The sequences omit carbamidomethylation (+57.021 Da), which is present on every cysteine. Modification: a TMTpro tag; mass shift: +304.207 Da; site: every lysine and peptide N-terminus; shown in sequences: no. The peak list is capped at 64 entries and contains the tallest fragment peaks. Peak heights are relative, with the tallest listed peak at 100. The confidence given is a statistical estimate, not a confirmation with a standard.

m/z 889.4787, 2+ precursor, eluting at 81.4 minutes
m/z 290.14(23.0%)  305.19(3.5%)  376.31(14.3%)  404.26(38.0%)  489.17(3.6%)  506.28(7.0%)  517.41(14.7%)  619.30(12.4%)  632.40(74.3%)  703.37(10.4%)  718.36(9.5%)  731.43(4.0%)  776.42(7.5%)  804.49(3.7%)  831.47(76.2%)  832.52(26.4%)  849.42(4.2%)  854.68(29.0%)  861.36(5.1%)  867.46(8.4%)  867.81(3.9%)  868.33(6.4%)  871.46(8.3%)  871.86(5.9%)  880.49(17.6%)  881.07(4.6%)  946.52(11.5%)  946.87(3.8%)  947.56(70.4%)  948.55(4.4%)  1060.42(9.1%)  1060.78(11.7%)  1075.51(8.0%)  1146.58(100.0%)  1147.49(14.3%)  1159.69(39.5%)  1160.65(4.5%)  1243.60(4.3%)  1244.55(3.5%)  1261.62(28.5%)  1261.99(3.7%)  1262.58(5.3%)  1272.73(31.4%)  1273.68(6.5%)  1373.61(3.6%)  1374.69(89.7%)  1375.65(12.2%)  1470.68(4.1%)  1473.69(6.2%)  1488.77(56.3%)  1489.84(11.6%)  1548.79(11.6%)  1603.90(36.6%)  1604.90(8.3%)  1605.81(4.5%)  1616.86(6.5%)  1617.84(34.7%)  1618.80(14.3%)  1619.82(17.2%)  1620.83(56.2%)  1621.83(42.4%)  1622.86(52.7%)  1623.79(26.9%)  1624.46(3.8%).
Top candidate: VLDAEDLVITDDR
Match confidence: secure, 99%
Other candidates: none
PTMs: only the fixed ones | Matched intensity: 69% | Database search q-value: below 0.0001 | From protein: Phenylalanine--tRNA ligase beta subunit (pheT, A0A291Q3X9) | Location: 305-317
Annotation: y2 = 290.14, a1 = 376.31, b1 = 404.26, y4-NH3 = 489.17, y4 = 506.28, b2 = 517.41, y5 = 619.30, b3 = 632.40, b4 = 703.37, y6 = 718.36, a5 = 804.49, y7 = 831.47, b5 = 832.52, p-H2O^2 = 880.49, y8 = 946.52, b6 = 947.56, b6 M+1 = 948.55, b7 = 1060.78, y9 = 1075.51, y10 = 1146.58, y10 M+1 = 1147.49, b8 = 1159.69, b8 M+1 = 1160.65, y11-H2O = 1243.60, y11 = 1261.62, b9 = 1272.73, b9 M+1 = 1273.68, y12 = 1374.69, y12 M+1 = 1375.65, b11-H2O = 1470.68, b11 = 1488.77, b11 M+1 = 1489.84, b12 = 1603.90, b12 M+1 = 1604.90

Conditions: The sample was sourced from Streptomyces formicae. Recorded for this sample: material: whole-cell biomass; medium: SFM agar; time: 5 days growth. Digestion of the proteins employed trypsin. Spectra were recorded on Orbitrap Eclipse using CID fragmentation. MS2 resolution: low (0.5 m/z tolerance).